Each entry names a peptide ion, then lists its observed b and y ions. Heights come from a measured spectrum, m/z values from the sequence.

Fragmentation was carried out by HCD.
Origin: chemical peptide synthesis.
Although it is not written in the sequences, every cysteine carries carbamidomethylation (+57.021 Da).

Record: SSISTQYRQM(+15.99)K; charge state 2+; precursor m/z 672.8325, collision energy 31
147.1128 25 y(1)
175.0713 26 b(2)
288.1554 23 b(3)
294.1482 14 y(2)
375.1874 18 b(4)
485.7424 19 y(7)^2+
529.2584 65 y(8)^2+
578.3079 23 y(4)
585.8004 64 y(9)^2+
599.7797 13 b(10)^2+
629.3165 30 y(10)^2+
741.3712 30 y(5)
869.4298 41 y(6)
970.4775 47 y(7)
1057.5095 100 y(8)
1170.5936 13 y(9)

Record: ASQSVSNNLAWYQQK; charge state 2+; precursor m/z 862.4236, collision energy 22
147.1128 7 y(1)
159.0764 1 b(2)
275.1714 15 y(2)
287.1350 6 b(3)
374.1670 14 b(4)
403.2299 31 y(3)
473.2354 18 b(5)
560.2675 5 b(6)
566.2933 67 y(4)
674.3104 5 b(7)
675.8437 1 y(11)^2+
719.3597 2 y(12)^2+
752.3726 58 y(5)
783.3890 20 y(13)^2+
788.3533 6 b(8)
823.4097 46 y(6)
826.9050 5 y(14)^2+
901.4374 15 b(9)
936.4938 14 y(7)
972.4745 15 b(10)
1050.5367 15 y(8)
1158.5538 16 b(11)
1164.5796 19 y(9)
1251.6117 100 y(10)
1321.6172 10 b(12)
1350.6801 14 y(11)
1437.7122 19 y(12)
1449.6757 5 b(13)
1577.7343 4 b(14)

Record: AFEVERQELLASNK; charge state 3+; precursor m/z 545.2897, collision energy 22
147.1128 1 y(1)
219.1128 22 b(2)
261.1557 1 y(2)
266.6581 1 y(5)^2+
323.2001 1 y(6)^2+
348.1554 6 b(3)
348.1878 1 y(3)
366.6874 1 b(6)^2+
419.2249 8 y(4)
430.7167 1 b(7)^2+
447.2238 2 b(4)
495.2380 5 b(8)^2+
529.8013 4 y(9)^2+
532.3090 12 y(5)
551.7800 6 b(9)^2+
576.2664 1 b(5)
594.3226 16 y(10)^2+
608.3220 2 b(10)^2+
643.8568 34 y(11)^2+
645.3930 4 y(6)
687.3566 1 b(12)^2+
708.3781 100 y(12)^2+
732.3675 1 b(6)
774.4356 1 y(7)
781.9123 6 y(13)^2+
860.4261 1 b(7)
902.4942 1 y(8)
989.4687 3 b(8)
1102.5527 1 b(9)

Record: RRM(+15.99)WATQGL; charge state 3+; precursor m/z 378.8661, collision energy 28
132.1019 100 y(1)
157.1084 8 b(2)^2+
189.1234 53 y(2)
359.1843 18 b(5)^2+
409.7081 59 b(6)^2+
460.2449 46 b(3)
473.7374 48 b(7)^2+
502.2482 70 b(8)^2+

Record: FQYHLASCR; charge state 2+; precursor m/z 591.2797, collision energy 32
175.1190 10 y(1)
247.1130 1 y(4)^2+
276.1343 75 b(2)
335.1496 4 y(2)
372.1845 47 y(6)^2+
422.1816 22 y(3)
439.1976 8 b(3)
453.7162 44 y(7)^2+
493.2188 77 y(4)
517.7454 9 y(8)^2+
576.2565 14 b(4)
606.3028 100 y(5)
689.3406 10 b(5)
743.3617 83 y(6)
760.3777 5 b(6)
847.4097 2 b(7)
906.4250 95 y(7)
1034.4836 3 y(8)

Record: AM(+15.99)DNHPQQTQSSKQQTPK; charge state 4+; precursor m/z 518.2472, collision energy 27
147.1128 1 y(1)
219.0798 7 b(2)
244.1656 7 y(2)
293.1079 2 b(5)^2+
334.1067 2 b(3)
345.2133 1 y(3)
365.2163 1 y(6)^2+
405.6636 1 b(7)^2+
408.7323 1 y(7)^2+
448.1497 1 b(4)
452.2484 2 y(8)^2+
463.5758 1 y(12)^3+
469.6929 1 b(8)^2+
473.2718 1 y(4)
495.9267 54 y(13)^3+
516.2776 1 y(9)^2+
520.2167 1 b(9)^2+
541.6130 4 y(14)^3+
566.8015 3 y(10)^2+
579.6273 13 y(15)^3+
584.2460 1 b(10)^2+
585.2086 11 b(5)
601.3304 5 y(5)
609.6077 1 b(16)^3+
617.9697 100 y(16)^3+
627.7620 1 b(11)^2+
630.8307 5 y(11)^2+
641.9586 1 b(17)^3+
666.9814 43 y(17)^3+
694.8600 2 y(12)^2+
729.4254 1 y(6)
743.3864 14 y(13)^2+
810.3199 1 b(7)
811.9159 1 y(14)^2+
816.4574 2 y(7)
863.3841 1 b(15)^2+
903.4894 2 y(8)

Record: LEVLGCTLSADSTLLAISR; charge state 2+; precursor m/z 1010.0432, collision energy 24
175.1190 8 y(1)
243.1339 26 b(2)
262.1510 41 y(2)
342.2024 43 b(3)
375.2350 27 y(3)
446.2722 33 y(4)
455.2864 15 b(4)
512.3079 8 b(5)
559.3562 16 y(5)
672.3385 8 b(6)
672.4403 10 y(6)
773.3862 16 b(7)
839.4456 27 y(16)^2+
860.5200 20 y(8)
886.4703 13 b(8)
888.9799 26 y(17)^2+
973.5023 13 b(9)
975.5469 32 y(9)
1046.5841 44 y(10)
1133.6161 100 y(11)
1159.5664 6 b(11)
1246.7002 28 y(12)
1347.7478 52 y(13)
1460.7301 5 b(14)
1507.7784 23 y(14)
1564.7999 53 y(15)
1573.8142 8 b(15)
1644.8513 6 b(16)
1677.8840 14 y(16)
1757.9354 6 b(17)

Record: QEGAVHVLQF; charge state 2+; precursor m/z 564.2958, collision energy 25
166.0863 100 y(1)
258.1085 30 b(2)
294.1448 42 y(2)
407.2289 12 y(3)
407.2345 12 y(7)^2+
417.7271 7 b(8)^2+
481.7563 40 b(9)^2+
506.2973 6 y(4)
622.2944 9 b(6)
643.3562 13 y(5)
721.3628 14 b(7)
742.4246 6 y(6)
834.4468 45 b(8)
870.4832 43 y(8)
962.5054 22 b(9)
999.5258 6 y(9)

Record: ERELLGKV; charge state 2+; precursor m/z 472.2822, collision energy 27
246.1812 13 y(2)
286.1510 2 b(2)
303.2027 17 y(3)
407.7609 13 y(7)^2+
413.7427 20 b(7)^2+
415.1936 4 b(3)
416.2867 4 y(4)
528.2776 19 b(4)
529.3708 1 y(5)
641.3617 90 b(5)
658.4134 2 y(6)
698.3832 100 b(6)
826.4781 20 b(7)

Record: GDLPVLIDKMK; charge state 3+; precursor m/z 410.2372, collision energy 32
147.1128 27 y(1)
173.0557 21 b(2)
278.1533 21 y(2)
286.1397 7 b(3)
374.2253 4 y(6)^2+
383.1925 4 b(4)
406.2483 32 y(3)
423.7595 6 y(7)^2+
472.2859 45 y(8)^2+
521.2752 36 y(4)
634.3593 47 y(5)
747.4433 100 y(6)
846.5117 39 y(7)
943.5645 6 y(8)

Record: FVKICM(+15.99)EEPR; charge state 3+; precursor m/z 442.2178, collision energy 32
175.1190 20 y(1)
247.1441 9 b(2)
272.1717 100 y(2)
324.6805 1 b(5)^2+
375.2391 1 b(3)
398.1982 1 b(6)^2+
401.2143 13 y(3)
419.1651 5 y(6)^2+
475.7072 1 y(7)^2+
488.3231 3 b(4)
530.2569 22 y(4)
539.7546 52 y(8)^2+
589.2888 20 y(9)^2+
648.3538 3 b(5)
677.2923 8 y(5)
795.3892 2 b(6)
837.3229 24 y(6)
950.4070 21 y(7)

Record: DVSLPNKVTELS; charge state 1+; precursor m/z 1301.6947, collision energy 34
215.1026 18 b(2)
219.1339 2 y(2)
302.1347 39 b(3)
415.2187 9 b(4)
449.2242 1 y(4)
512.2715 3 b(5)
626.3144 3 b(6)
676.3876 27 y(6)
790.4305 4 y(7)
853.4778 100 b(8)
887.4833 95 y(8)
954.5255 22 b(9)
1000.5673 8 y(9)
1083.5681 22 b(10)
1087.5994 7 y(10)
1186.6677 5 y(11)
1196.6521 14 b(11)